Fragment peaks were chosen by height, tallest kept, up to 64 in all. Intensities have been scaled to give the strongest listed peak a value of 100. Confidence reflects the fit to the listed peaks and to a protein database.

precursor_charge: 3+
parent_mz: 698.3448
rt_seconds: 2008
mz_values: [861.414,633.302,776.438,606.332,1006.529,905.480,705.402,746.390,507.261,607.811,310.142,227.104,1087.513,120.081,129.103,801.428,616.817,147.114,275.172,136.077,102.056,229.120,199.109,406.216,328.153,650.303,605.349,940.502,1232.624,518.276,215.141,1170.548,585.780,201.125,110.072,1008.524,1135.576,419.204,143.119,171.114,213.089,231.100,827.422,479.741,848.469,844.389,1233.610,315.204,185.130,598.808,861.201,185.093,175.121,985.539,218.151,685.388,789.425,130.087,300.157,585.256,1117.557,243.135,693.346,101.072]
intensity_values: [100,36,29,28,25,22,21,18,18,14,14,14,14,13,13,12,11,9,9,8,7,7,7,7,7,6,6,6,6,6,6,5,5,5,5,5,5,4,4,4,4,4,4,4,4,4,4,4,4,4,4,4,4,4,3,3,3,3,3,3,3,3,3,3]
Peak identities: 102.056 = imm E | 120.081 = imm F | 129.103 = y1-H2O+ | 130.087 = y1-NH3+ | 143.119 = internal-AV-CO | 147.114 = y1+ | 171.114 = internal-AV | 185.093 = internal-DP-CO | 199.109 = internal-PE-CO | 201.125 = y2-NH3+ | 213.089 = internal-DP | 218.151 = y2+ | 227.104 = internal-PE | 229.120 = internal-DI | 231.100 = internal-ET | 275.172 = y3+ | 300.157 = internal-EAV | 310.142 = internal-PET-H2O | 328.153 = internal-PET | 406.216 = y4+ | 419.204 = b3+ | 479.741 = b8++ | 507.261 = y5+ | 518.276 = b4+ | 585.780 = b10-H2O++ | 606.332 = y6+ | 607.811 = y12-H2O++ | 616.817 = y12++ | 633.302 = b5+ | 650.303 = b11-H2O++ | 705.402 = y7+ | 746.390 = b6+ | 776.438 = y8+ | 844.389 = b7-NH3+ | 861.414 = b7+ | 905.480 = y9+ | 1006.529 = y10+ | 1087.513 = b9+ | 1117.557 = y11-H2O+ | 1135.576 = y11+ | 1170.548 = b10-H2O+ | 1232.624 = y12+
Proposed sequence: RFDVDIDPETEAVVTMGAK [90%]
Modifications: none; Chemical formula: C90H145N23O32S; Precursor mass error: -1.0 ppm; Matched intensity: 84%; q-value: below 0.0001; From protein: Aminotransferase (C3Y92_13280, A0A4P6HN30); Position in protein: 84-102; Residues whose order the peaks leave open: R1-D3

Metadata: Mid-exponential cells pelleted, sonicated, reduced (DTT), urea-denatured, acrylamide-alkylated, protein aggregation capture on magnetic beads, on-bead trypsin digestion, C8 cleanup; label-free nLC-MS/MS on Orbitrap Exploris 480. Sample details: material: cells; genotype: wild type; treatment: electron donor: methanol; dose: 20 mM; medium: sulfate basal medium with cobalt and vitamin B12; time: mid-exponential phase. Enzyme used for proteolysis: trypsin. Spectra were recorded on Orbitrap Exploris 480 using HCD fragmentation.